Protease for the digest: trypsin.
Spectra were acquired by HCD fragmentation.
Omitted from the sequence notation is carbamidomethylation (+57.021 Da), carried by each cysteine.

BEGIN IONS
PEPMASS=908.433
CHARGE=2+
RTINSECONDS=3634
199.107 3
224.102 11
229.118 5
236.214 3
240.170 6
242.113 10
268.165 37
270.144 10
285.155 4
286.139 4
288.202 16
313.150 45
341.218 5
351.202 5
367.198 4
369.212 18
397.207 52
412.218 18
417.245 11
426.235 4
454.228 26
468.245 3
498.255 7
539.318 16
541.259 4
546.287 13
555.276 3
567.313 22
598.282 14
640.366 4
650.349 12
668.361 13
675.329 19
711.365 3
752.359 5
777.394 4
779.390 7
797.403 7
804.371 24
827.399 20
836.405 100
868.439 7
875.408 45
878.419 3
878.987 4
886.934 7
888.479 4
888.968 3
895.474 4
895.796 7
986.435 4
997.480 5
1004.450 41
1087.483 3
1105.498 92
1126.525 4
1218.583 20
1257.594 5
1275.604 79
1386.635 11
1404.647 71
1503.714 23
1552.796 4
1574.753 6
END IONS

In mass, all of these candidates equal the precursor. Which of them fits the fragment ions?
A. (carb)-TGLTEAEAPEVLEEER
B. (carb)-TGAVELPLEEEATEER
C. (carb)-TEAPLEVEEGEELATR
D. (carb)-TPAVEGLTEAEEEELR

D: (carb)-TPAVEGLTEAEEEELR.

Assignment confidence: firm
Fragment ions:
836.405	y15^2+
1105.498	y9
1275.604	y11
1404.647	y12
397.207	internal PAVE
313.150	b3
875.408	y7
1004.450	y8
268.165	internal PAV
454.228	internal PAVEG
804.371	y6
1503.714	y13
567.313	internal PAVEGL
1218.583	y10
827.399	y15-H2O^2+
675.329	y5
412.218	b4
288.202	y2
598.282	b6
546.287	y4
1386.635	y12-H2O
417.245	y3
224.102	b2-H2O
242.113	b2
1574.753	y14
752.359	y13^2+
229.118	internal VE
1257.594	y11-H2O
986.435	y8-H2O
541.259	b5
285.155	a3
286.139	internal VEG
1087.483	y9-H2O
711.365	b7